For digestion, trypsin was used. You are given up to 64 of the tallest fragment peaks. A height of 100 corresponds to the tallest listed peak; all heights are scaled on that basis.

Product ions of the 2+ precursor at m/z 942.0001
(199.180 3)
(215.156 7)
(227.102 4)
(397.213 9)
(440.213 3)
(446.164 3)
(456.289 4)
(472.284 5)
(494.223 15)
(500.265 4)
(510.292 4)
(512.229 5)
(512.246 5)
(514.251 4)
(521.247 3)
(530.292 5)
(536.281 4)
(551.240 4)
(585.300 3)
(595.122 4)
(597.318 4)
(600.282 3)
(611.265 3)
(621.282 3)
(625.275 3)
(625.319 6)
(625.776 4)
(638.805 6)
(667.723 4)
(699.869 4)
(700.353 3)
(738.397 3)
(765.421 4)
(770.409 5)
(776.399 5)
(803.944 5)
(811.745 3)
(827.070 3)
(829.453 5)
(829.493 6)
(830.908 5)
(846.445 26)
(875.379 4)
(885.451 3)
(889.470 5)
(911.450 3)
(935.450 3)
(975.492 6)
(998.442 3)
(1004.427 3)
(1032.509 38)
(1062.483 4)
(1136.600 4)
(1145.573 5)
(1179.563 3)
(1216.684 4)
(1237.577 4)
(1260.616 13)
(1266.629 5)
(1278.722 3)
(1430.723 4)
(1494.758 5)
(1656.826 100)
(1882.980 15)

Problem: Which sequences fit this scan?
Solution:
1. LIPEGIDIGEPLTDC(cam)LK | near certain

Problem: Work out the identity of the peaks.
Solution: a2 (199.180), internal PE (227.102), b5 (510.292), internal PEGIDI (625.319), b7 (738.397), y7 (846.445), y16²⁺ (885.451), y8 (975.492), y9 (1032.509), y10 (1145.573), y11 (1260.616), y13 (1430.723), y15 (1656.826), precursor (1882.980)

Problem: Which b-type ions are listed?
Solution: b5 and b7.

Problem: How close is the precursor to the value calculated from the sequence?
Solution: Theoretical m/z 941.9952; mass error +5.2 ppm.

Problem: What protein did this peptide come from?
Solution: Putative HERC2-like protein 3 (HERC2P3, Q9BVR0), residues 427 to 443 (other genes whose proteins hold it: 1).